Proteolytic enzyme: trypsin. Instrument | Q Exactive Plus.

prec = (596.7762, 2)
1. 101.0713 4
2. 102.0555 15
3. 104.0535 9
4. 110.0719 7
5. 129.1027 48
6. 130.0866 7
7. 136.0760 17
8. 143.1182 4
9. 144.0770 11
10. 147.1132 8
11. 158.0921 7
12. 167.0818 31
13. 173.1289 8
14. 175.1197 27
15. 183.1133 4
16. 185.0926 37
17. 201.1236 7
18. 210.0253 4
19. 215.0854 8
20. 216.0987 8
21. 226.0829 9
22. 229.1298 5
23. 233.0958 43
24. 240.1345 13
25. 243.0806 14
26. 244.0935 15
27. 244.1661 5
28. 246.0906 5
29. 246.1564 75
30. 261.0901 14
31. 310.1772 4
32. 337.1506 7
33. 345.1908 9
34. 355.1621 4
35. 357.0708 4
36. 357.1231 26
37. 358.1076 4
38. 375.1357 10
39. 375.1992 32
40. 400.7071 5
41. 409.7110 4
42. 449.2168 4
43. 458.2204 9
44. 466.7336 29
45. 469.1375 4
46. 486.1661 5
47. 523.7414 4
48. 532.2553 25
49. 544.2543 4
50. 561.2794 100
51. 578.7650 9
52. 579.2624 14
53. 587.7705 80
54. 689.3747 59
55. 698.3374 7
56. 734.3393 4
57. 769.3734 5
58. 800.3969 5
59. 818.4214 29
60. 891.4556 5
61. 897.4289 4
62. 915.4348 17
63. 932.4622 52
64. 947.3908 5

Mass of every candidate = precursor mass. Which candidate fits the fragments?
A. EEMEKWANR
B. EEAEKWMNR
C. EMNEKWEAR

(C)

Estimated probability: 99%
Interpreted peaks: 102.0555 (a1); 104.0535 (imm M); 158.0921 (y1-NH3); 175.1197 (y1); 216.0987 (internal NE-CO); 226.0829 (internal NE-H2O); 229.1298 (y2-NH3); 233.0958 (a2); 243.0806 (b2-H2O); 244.0935 (internal NE); 246.0906 (internal MN); 246.1564 (y2); 261.0901 (b2); 345.1908 (y5^2); 357.1231 (b3-H2O); 358.1076 (b3-NH3); 375.1357 (b3); 375.1992 (y3); 400.7071 (y6-H2O^2); 409.7110 (y6^2); 458.2204 (y7-NH3^2); 466.7336 (y7^2); 486.1661 (b4-H2O); 523.7414 (y8-NH3^2); 532.2553 (y8^2); 544.2543 (y4-NH3); 561.2794 (y4); 587.7705 (parent-H2O^2); 689.3747 (y5); 800.3969 (y6-H2O); 818.4214 (y6); 915.4348 (y7-NH3); 932.4622 (y7); 947.3908 (b7)